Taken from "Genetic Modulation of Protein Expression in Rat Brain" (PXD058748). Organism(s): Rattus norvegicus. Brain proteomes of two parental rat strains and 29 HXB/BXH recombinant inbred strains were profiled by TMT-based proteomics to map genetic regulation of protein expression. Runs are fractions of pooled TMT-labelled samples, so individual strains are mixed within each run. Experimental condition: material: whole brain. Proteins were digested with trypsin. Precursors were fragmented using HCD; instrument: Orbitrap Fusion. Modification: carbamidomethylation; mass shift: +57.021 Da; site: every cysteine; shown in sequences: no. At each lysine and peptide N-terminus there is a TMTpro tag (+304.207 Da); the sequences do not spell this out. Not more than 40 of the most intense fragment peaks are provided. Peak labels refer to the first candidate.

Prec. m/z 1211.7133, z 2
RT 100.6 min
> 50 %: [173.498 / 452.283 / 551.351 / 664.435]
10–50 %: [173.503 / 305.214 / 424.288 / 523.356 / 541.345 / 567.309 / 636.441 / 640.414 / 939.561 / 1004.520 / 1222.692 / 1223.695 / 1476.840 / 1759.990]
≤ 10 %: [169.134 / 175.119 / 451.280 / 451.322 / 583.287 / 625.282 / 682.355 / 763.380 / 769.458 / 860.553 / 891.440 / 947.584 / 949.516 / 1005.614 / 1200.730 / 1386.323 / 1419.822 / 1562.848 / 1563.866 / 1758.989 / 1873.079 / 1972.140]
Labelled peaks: 175.119: y1 +R | 541.345: y5 | 640.414: y6 +V | 769.458: y7 +E | 939.561: y9 +GI | 1222.692: y11 +PW | 1758.989: y17 | 452.283: b1 +F | 551.351: b2 +V | 664.435: b3 +L | 860.553: b5 +PV | 947.584: b6 +S | 1200.730: b9 +GPV | 424.288: a1 | 523.356: a2 | 636.441: a3 | 583.287: PWGIE internal | 682.355: PWGIEV internal | 305.214: tag ion | 1223.695: y11 iso1
Matches:
1. FVLPVSGPVPWGIEVPGVIR [0.99]
Error: +0.5 ppm
Backbone bonds with an ion: 11 of 19
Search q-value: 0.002
Observed mass: 2421.412 Da
Order not fixed by the main ion series: P4-V5, G7-V9, P10-W11, G12-I13, P16-I19